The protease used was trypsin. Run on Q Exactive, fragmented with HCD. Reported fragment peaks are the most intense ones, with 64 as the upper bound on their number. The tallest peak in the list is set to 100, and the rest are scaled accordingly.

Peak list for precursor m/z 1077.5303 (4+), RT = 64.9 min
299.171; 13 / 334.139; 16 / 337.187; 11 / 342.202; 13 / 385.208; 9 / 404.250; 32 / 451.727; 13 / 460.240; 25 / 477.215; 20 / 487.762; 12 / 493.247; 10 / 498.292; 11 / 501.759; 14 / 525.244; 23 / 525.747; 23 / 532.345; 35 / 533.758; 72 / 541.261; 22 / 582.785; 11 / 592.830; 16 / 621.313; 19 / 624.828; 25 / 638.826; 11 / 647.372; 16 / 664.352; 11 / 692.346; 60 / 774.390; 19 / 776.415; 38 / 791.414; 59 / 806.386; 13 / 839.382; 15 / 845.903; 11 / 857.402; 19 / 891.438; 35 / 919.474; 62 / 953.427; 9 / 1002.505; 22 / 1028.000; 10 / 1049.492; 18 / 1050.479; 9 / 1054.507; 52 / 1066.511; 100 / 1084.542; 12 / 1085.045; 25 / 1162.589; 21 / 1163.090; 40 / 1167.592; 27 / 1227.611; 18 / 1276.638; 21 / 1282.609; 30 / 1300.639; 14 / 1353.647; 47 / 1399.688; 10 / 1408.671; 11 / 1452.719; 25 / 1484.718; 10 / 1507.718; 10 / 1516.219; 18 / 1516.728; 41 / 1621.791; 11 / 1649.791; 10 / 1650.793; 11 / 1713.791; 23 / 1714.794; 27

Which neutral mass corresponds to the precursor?
Mass (neutral) 4306.092 Da, computed as (m/z − 1.00728) × 4.

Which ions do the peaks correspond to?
[(404.250, "y4"), (532.345, "y5"), (647.372, "y6"), (776.415, "y7"), (891.438, "y8"), (1054.507, "y9"), (1167.592, "y10"), (1282.609, "y11"), (1353.647, "y12"), (1452.719, "y13"), (1713.791, "y15"), (857.402, "y15++"), (1028.000, "y18++"), (1084.542, "y19++"), (1162.589, "y21++"), (1300.639, "y23++"), (1408.671, "y25++"), (1516.219, "y28++"), (299.171, "b3"), (621.313, "b6"), (692.346, "b7"), (791.414, "b8"), (919.474, "b9"), (460.240, "b9++"), (1066.511, "b10"), (533.758, "b10++"), (1276.638, "b12"), (638.826, "b12++"), (1649.791, "y15-CH4SO"), (1399.688, "y25-H2O++"), (1507.718, "y28-NH3++"), (774.390, "b8-NH3"), (451.727, "b9-NH3++"), (1002.505, "b10-CH4SO"), (1049.492, "b10-NH3"), (525.244, "b10-NH3++"), (845.903, "b17-NH3++"), (664.352, "a7"), (334.139, "int. FEG"), (342.202, "int. IDL"), (385.208, "int. GVID"), (541.261, "int. PIGSAD"), (525.747, "b10-NH3++ 13C"), (1085.045, "y19++ 13C"), (1163.090, "y21++ 13C"), (1516.728, "y28++ 13C"), (1650.793, "y15-CH4SO 13C"), (1714.794, "y15 13C")]

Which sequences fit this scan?
LNANAHAVQM[+15.9949]PIGSADTFEGVIDLINM[+15.9949]VADIYDEDKLGSK - high, 99%

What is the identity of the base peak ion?
The peak at m/z 1066.511 is the ion b10, which here means the first 10 residues (LNANAHAVQM), charge 1+.

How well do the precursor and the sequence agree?
Against the calculated m/z of 1077.5266, the error is +3.4 ppm.

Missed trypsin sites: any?
1, namely after K36.